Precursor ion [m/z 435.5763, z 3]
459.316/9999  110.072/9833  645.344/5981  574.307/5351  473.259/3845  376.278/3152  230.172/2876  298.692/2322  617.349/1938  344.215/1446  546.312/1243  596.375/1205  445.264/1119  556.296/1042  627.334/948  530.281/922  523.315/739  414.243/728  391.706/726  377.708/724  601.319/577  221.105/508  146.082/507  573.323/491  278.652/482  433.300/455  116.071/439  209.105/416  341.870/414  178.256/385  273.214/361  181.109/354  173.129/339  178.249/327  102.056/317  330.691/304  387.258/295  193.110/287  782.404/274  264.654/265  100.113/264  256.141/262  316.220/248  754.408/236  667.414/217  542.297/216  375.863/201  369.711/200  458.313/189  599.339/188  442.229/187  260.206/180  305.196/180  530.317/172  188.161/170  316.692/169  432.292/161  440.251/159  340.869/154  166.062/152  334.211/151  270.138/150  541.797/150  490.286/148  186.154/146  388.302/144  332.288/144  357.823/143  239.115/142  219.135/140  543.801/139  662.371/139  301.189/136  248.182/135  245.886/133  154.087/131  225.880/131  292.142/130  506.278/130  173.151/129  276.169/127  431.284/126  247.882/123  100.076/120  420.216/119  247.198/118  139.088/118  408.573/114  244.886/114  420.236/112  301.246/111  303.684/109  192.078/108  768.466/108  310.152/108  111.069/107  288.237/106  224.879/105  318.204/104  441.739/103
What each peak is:
376.278 → y1 +K(+229.16)
523.315 → y2 +M(+15.99)
330.691 → y3²⁺ +H
344.215 → b1 +(+229.16)-N
473.259 → b2 +E
574.307 → b3 +T
645.344 → b4 +A
782.404 → b5 +H
391.706 → b5²⁺
459.316 → y2-CH4SO
596.375 → y3-CH4SO
298.692 → y3-CH4SO²⁺
667.414 → y4-CH4SO
768.466 → y5-CH4SO
556.296 → b3-H2O
627.334 → b4-H2O
316.220 → a1
445.264 → a2
546.312 → a3
617.349 → a4
754.408 → a5
414.243 → p-CH4SO³⁺
181.109 → int AH-CO
209.105 → int AH
292.142 → int TAH-H2O
310.152 → int TAH
102.056 → imm. E
110.072 → imm. H
230.172 → tag ion
Sequence: (+229.16)-NETAHM(+15.99)K(+229.16)
Probability: 99%
Chemical formula: C49[13C]8H95N13[15N]2O17S; Matched intensity: 78%; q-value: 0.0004; Protein: histidine kinase (Dhaf_2230, B8FSQ2); Location: 312-318; Organism: Desulfitobacterium hafniense; Observed mass: 1303.707 Da; Order taken from the database: none

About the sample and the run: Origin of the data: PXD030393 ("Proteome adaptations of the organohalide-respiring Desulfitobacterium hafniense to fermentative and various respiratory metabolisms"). This sample is of Desulfitobacterium hafniense DCB-2 origin. The sample: strain: DCB-2; material: cells; extract: OFF-Gel peptide fraction; fraction: 09. Cleaved with trypsin. Acquisition details: instrument Orbitrap Fusion Lumos, fragmentation HCD.